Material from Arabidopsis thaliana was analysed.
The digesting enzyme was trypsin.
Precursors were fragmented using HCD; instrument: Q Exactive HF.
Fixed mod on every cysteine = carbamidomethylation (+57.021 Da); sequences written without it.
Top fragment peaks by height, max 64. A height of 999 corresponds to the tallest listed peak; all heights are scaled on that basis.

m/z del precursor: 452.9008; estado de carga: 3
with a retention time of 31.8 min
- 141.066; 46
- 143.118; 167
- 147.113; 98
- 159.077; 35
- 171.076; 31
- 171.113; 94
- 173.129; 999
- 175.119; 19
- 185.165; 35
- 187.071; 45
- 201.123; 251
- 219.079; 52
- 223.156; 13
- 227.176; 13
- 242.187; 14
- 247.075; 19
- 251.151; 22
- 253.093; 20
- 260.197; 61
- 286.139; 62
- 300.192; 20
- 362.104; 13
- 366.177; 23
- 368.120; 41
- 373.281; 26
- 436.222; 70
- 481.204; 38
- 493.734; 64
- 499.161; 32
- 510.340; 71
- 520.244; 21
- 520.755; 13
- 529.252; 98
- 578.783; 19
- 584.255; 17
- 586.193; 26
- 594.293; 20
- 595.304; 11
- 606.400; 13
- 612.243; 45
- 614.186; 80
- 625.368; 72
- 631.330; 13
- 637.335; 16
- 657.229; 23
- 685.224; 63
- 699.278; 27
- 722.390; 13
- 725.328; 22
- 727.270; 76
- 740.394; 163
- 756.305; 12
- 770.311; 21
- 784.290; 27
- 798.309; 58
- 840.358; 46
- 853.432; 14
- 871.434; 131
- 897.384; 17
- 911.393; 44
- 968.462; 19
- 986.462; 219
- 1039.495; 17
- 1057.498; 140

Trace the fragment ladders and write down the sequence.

Taking the precursor at m/z 452.9008 with its charge of 3+, we get a neutral mass of 1355.681 Da.

Beginning at water plus a proton (19.018), read the y ions from the C-terminus:
y1 147.113: +128.095 = K
y2 260.197: +113.084 = L/I
y3 373.281: +113.084 = L/I
y4 510.340: +137.059 = H
y5 625.368: +115.028 = D
y6 740.394: +115.026 = D
y7 871.434: +131.040 = M
y8 986.462: +115.028 = D
y9 1057.498: +71.036 = A
Difference between MH+ and the last y ion: 299.19 = a gap, left open

b-ion ladder, read starting at the N-terminus, from a single proton (1.007):
b2 201.123: +200.116 = maybe L/I + S, or T + V; order not shown
b3 300.192: +99.069 = V

These steps get as far as [200.116 Da]VADMDDHLLK, leaving the gaps open. Each L may be isoleucine.

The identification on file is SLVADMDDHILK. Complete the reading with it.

Gap 200.116 -> SL (200.116)
Its calculated mass is 1355.676 Da, and the precursor gives 1355.681.

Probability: 99%
Explained peaks: 143.118 int VA-CO | 147.113 y1 | 159.077 int AD-CO | 171.113 int VA | 173.129 a2 | 187.071 int AD | 201.123 b2 | 219.079 int DM-CO | 223.156 int HI-CO | 227.176 int IL | 242.187 y2-H2O | 247.075 int DM | 251.151 int HI | 253.093 int DH | 260.197 y2 | 286.139 int VAD | 300.192 b3 | 362.104 int DMD | 366.177 int DHI | 368.120 int DDH | 373.281 y3 | 436.222 y7²⁺ | 481.204 int DDHI | 493.734 y8²⁺ | 499.161 int MDDH | 510.340 y4 | 520.244 y9-H2O²⁺ | 529.252 y9²⁺ | 578.783 y10²⁺ | 625.368 y5 | 722.390 y6-H2O | 740.394 y6 | 853.432 y7-H2O | 871.434 y7 | 986.462 y8 | 1039.495 y9-H2O | 1057.498 y9